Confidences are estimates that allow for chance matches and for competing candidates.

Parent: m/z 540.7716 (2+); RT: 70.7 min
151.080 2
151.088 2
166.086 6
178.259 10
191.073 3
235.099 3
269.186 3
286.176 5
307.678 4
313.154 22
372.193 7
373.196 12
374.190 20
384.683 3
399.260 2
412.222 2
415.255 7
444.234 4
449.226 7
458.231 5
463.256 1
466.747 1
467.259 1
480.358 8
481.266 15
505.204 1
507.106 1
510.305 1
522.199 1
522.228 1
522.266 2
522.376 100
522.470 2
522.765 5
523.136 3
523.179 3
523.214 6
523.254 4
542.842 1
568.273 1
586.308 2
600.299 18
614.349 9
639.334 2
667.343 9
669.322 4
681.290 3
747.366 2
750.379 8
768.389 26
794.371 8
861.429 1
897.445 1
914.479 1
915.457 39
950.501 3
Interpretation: TSEHLTVFF
Match confidence: 0.45
Next best: SETHLTVFF (confidence 0.35)
Ion assignments for the first candidate: y1 166.086 | y2 313.154 | y3 412.222 | b8-18^2 449.226 | b8^2 458.231 | b5 568.273 | b6 669.322 | b7-18 750.379 | b7 768.389 | b8-18 897.445 | b8 915.457
Probable co-eluting peptide: AEQLGTFTTL/2 at m/z 540.78, with y4 481.266 | b6 600.299 | y6 639.334 | b7 747.366

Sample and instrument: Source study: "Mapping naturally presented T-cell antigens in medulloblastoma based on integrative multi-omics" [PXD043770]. Species sampled: Homo sapiens. Immunopeptidomics atlas of medulloblastoma: HLA class I and class II peptides were immunoprecipitated from tumors of patients and sequenced by LC-MS/MS to find tumor-associated antigens, compared against a benign immunopeptidome database and integrated with transcriptomic and epigenetic data. Each tumor gives HLA class I and, for some, class II eluates, often with repeated injections. The peptides under study were measured in the absence of a protease digestion step. Recorded with CID fragmentation (instrument: Orbitrap Fusion Lumos).